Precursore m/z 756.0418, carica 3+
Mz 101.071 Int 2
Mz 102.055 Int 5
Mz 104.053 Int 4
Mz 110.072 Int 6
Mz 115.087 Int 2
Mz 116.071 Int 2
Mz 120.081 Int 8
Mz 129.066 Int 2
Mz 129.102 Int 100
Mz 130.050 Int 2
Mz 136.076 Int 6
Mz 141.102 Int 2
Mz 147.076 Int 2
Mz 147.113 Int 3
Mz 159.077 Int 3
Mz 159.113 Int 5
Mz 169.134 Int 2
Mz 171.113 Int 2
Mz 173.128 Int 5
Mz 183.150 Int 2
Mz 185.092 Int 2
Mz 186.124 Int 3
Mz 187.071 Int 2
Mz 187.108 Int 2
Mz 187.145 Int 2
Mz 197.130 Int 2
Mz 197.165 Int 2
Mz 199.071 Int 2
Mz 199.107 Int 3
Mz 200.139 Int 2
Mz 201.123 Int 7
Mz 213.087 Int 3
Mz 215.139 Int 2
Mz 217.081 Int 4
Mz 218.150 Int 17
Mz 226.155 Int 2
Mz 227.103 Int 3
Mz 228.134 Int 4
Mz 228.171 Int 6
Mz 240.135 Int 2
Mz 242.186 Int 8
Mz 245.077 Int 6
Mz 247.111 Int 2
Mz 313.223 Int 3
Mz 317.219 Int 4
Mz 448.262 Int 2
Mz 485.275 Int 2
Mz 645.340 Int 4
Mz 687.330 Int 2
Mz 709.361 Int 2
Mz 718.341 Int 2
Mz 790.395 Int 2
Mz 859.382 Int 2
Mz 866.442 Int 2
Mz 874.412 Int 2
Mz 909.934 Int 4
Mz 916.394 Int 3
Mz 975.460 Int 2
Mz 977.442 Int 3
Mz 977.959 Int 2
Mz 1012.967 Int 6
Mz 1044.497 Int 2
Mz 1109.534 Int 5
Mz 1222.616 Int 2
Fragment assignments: 218.15 = y(2) +KA, 317.22 = y(3) +V, 159.11 = y(3)²⁺, 448.26 = y(4) +M, 866.44 = y(8), 1109.53 = y(11) +GAD, 1222.62 = y(12) +I, 790.40 = y(16)²⁺, 977.44 = y(20)²⁺, 1012.97 = y(21)²⁺ +A, 718.34 = y(22)³⁺ +K, 242.19 = b(2) +LK, 313.22 = b(3) +A, 485.28 = b(5) +GD, 687.33 = b(7) +SD, 859.38 = b(9) +GD, 916.39 = b(10) +G, 1044.50 = b(11) +K, 874.41 = b(18)²⁺, 909.93 = b(19)²⁺ +A, 975.46 = b(20)²⁺ +M, 200.14 = y(2)-H2O, 201.12 = y(2)-NH3, 102.06 = immonium E, 104.05 = immonium M, 120.08 = immonium F
Likeliest peptide: LKAGDSDGDGKIGADEFAAMVKA
How sure: high, 99%
Molecular formula: C96H156N26O35S
Monoisotopic mass: 2265.0947 Da
Precursor mass error: +3.9 ppm
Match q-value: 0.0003
Protein: Parvalbumin (D2KQG1)
Protein positions: 87-109
Measured neutral mass: 2265.104 Da

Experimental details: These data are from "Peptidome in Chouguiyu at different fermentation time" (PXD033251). The sample originates from Siniperca chuatsi. Experimental condition: material: fermented fish (Chouguiyu); treatment: spontaneous fermentation; time: 8 days fermentation; extract: peptide extract (0.01 M HCl, ethanol deproteinised). No protease step here; the peptides were measured undigested. Instrument = Q Exactive HF; fragmentation = HCD.